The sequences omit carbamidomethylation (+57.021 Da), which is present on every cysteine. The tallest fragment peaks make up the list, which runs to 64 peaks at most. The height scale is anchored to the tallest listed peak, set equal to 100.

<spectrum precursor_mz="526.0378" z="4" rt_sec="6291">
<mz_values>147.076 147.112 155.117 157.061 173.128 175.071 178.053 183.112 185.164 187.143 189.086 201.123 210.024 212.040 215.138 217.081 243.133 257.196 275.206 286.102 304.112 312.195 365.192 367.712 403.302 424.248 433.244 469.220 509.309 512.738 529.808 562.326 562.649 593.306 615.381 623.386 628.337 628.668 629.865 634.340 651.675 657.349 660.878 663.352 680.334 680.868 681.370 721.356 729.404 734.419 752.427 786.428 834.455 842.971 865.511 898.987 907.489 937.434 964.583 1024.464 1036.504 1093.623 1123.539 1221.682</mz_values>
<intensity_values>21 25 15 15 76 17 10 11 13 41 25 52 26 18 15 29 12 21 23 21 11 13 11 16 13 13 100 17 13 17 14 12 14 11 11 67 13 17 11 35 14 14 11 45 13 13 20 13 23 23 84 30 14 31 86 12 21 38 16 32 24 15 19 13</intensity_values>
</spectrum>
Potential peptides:
- LSSELNHVQEVLEGYKKK [secure]
Mods: none | Calculated mass: 2100.1215 Da | Matched intensity: 61% | Bond coverage: 16 of 17 | Observed mass: 2100.122 Da
Matched peaks:
mz,ion
147.076,internal SS-CO
147.112,y1
157.061,internal SS-H2O
173.128,a2
175.071,internal SS
183.112,b2-H2O
189.086,internal SE-CO
201.123,b2
215.138,internal EL-CO
217.081,internal SE
243.133,internal EL
257.196,y2-H2O
275.206,y2
286.102,internal SSE-H2O
304.112,internal SSE
312.195,y5^2+
365.192,internal LNH
367.712,y6-H2O^2+
403.302,y3
623.386,y5
634.340,y16^3+
660.878,y11^2+
663.352,y17^3+
729.404,y12^2+
734.419,y6-H2O
752.427,y6
786.428,y13^2+
834.455,y14-NH3^2+
842.971,y14^2+
865.511,y7
907.489,y15^2+
964.583,y8
1093.623,y9
1221.682,y10

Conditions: Species listed for the study: Homo sapiens and Mus musculus. The proteins were cleaved with trypsin. Spectra from Q Exactive.